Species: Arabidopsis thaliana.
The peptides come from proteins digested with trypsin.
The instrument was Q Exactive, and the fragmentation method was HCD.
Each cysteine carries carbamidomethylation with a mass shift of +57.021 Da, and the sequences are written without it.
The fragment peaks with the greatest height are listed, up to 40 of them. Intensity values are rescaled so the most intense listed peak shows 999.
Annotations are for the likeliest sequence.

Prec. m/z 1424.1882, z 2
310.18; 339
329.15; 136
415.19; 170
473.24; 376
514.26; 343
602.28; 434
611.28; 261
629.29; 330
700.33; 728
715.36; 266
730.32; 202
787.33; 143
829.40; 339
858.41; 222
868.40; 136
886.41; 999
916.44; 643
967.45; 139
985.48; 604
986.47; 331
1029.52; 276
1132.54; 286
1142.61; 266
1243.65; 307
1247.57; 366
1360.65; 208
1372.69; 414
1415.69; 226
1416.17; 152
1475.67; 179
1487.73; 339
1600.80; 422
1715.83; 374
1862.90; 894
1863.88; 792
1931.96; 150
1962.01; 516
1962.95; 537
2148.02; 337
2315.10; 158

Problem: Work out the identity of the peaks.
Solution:
- y2 +YK, 310.18
- y3 +Y, 473.24
- y4 +E, 602.28
- y5 +I, 715.36
- y6 +N, 829.40
- y7 +S, 916.44
- y8 +L, 1029.52
- y9 +L, 1142.61
- y10 +T, 1243.65
- y11 +E, 1372.69
- y12 +D, 1487.73
- y13 +I, 1600.80
- y14 +D, 1715.83
- y14^2, 858.41
- y15 +F, 1862.90
- y17 +WV, 2148.02
- b4, 329.15
- b6 +GK, 514.26
- b7 +D, 629.29
- b8 +A, 700.33
- b9 +W, 886.41
- b10 +V, 985.48
- b11 +F, 1132.54
- b12 +D, 1247.57
- b13 +I, 1360.65
- b14 +D, 1475.67
- b18, 1931.96
- b7-H2O, 611.28
- b9-H2O, 868.40
- b10-H2O, 967.45
- p-NH3^2, 1415.69

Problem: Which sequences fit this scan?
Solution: VGGDGKDAWVFDIDETLLSNIEYYK
Certainty: high, 99%

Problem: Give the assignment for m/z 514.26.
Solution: The ion at m/z 514.26 is b6, corresponding to the first 6 residues (VGGDGK), charge 1+.